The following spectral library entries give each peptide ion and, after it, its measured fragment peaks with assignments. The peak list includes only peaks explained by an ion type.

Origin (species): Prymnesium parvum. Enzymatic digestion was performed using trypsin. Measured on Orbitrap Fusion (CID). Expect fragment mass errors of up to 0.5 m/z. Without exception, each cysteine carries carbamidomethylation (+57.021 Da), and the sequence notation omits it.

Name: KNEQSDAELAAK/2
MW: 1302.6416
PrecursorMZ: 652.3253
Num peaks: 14
218.22 174 y2
289.16 143 y3
372.19 255 b3
402.26 334 y4
588.31 591 y11++
602.31 325 y6
603.16 153 y6 M+1
643.39 999 precursor-H2O++
702.25 183 b6
932.44 231 y9
987.51 126 a9
1015.57 139 b9
1086.55 127 b10
1175.63 659 y11
Estimated probability: 99%

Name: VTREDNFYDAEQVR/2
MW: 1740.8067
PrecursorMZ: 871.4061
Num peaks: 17
402.26 133 y3
486.36 79 b4
531.22 67 y4
601.26 541 b5
602.35 899 y5
606.25 54 b10++
699.33 66 y6-H2O
717.28 82 y6
822.18 166 y13++
880.43 63 y7
1025.50 83 b8
1124.61 78 y9-NH3
1140.53 999 b9
1141.56 515 y9
1340.64 184 b11
1385.50 51 y11
1567.59 76 b13
Estimated probability: 99%

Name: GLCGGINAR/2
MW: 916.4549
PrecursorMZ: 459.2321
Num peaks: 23
143.17 72 a2
171.08 71 b2
175.18 56 y1
246.14 37 y2
303.20 46 a3
331.13 435 b3
360.17 184 y3
361.22 24 y3 M+1
374.22 999 y7++
388.20 68 b4
445.11 43 b5
450.24 231 precursor-H2O++
473.30 53 y4
474.27 18 y4 M+1
530.35 132 y5
531.42 34 y5 M+1
558.27 105 b6
587.34 615 y6
588.30 187 y6 M+1
672.32 31 b7
743.43 29 b8
747.38 248 y7
748.36 102 y7 M+1
Estimated probability: 99%